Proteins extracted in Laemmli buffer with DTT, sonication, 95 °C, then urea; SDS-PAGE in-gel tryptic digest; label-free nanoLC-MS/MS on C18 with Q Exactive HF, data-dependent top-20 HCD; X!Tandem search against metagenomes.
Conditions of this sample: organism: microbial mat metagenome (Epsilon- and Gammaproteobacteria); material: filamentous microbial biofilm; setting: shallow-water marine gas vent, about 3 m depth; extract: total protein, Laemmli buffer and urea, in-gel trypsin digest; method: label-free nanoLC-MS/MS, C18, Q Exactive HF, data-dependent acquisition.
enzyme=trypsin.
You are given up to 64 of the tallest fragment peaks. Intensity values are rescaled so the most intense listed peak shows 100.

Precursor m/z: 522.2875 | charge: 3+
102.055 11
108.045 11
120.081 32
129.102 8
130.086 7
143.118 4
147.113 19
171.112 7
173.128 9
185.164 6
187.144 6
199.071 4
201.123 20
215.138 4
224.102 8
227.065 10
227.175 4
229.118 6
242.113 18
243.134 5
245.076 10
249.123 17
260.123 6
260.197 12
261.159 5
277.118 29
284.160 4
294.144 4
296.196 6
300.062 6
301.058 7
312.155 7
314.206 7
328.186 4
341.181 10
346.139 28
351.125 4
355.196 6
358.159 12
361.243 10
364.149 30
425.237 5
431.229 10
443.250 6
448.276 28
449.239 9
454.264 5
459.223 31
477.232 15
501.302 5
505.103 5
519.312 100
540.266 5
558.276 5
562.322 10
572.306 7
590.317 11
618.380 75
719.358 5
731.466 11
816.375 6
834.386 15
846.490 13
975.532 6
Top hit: not identified